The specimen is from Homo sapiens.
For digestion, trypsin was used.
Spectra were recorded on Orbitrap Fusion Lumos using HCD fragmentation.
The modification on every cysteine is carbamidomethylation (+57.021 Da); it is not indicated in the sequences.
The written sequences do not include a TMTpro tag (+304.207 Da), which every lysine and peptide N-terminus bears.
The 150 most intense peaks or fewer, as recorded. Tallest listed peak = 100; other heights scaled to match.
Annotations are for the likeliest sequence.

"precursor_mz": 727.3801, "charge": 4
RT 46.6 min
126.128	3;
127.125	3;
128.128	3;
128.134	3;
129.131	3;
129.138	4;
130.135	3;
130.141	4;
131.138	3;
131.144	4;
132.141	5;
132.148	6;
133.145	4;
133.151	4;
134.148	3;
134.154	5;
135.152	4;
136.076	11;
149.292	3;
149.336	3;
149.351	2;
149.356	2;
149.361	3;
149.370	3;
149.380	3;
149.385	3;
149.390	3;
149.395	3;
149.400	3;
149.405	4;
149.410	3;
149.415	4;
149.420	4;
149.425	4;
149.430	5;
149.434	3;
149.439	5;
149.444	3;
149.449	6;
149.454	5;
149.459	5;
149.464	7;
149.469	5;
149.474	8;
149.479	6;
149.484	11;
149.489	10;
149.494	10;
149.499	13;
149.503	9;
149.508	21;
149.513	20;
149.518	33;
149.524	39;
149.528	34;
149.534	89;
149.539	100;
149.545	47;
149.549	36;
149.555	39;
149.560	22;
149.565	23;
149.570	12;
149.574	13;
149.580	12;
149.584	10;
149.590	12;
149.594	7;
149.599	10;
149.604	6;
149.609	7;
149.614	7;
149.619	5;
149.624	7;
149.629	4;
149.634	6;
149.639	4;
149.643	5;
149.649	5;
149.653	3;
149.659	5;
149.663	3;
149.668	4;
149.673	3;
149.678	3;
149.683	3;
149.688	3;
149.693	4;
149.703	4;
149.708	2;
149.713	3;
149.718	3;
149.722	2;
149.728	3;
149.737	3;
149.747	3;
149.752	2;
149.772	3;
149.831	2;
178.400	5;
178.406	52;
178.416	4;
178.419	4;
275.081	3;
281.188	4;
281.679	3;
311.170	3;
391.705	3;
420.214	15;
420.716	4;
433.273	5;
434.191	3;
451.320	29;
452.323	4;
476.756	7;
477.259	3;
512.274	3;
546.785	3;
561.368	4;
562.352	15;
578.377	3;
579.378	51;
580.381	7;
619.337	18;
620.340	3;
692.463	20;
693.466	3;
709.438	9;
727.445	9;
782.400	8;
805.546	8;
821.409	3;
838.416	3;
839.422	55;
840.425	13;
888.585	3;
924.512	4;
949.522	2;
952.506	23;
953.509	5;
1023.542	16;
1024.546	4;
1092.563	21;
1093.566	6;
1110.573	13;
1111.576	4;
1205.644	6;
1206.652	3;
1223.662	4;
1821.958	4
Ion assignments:
839.422 b5
579.378 y2
451.320 y1
952.506 b6
1092.563 b8-H2O
692.463 y3
619.337 b3
1023.542 b7
562.352 y2-NH3
840.425 b5 isotope
1110.573 b8
136.076 immonium Y
805.546 y4
782.400 b4
580.381 y2 isotope
1093.566 b8-H2O isotope
1205.644 b9-H2O
132.148 reporter ion
134.154 reporter ion
132.141 reporter ion
433.273 b1
953.509 b6 isotope
133.151 reporter ion
1223.662 b9
561.368 y2-H2O
1024.546 b7 isotope
133.145 reporter ion
130.141 reporter ion
135.152 reporter ion
924.512 a6
131.144 reporter ion
1111.576 b8 isotope
452.323 y1 isotope
129.138 reporter ion
134.148 reporter ion
888.585 y5-CH4SO
130.135 reporter ion
128.128 reporter ion
693.466 y3 isotope
1206.652 b9-H2O isotope
127.125 reporter ion
620.340 b3 isotope
281.679 y2-NH3^2+
821.409 b5-H2O
126.128 reporter ion
129.131 reporter ion
128.134 reporter ion
131.138 reporter ion
Matches:
1. QGEYGLASICNGGGGASAM(+15.99)LIQK, probability 99%
Modifications: oxidation on M19 | Molecular formula: C111[13C]14H206N30[15N]4O40S2 | Calculated mass: 2905.4923 Da | Precursor error: -0.3 ppm | Matched intensity: 30% | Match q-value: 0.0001 | Source protein: Acetyl-CoA acetyltransferase, mitochondrial (ACAT1, P24752) | Position in protein: 404-426 | Protein's organism: Homo sapiens | Neutral mass: 2905.491 Da | Order not shown by the fragments: G2-E3, C10-M19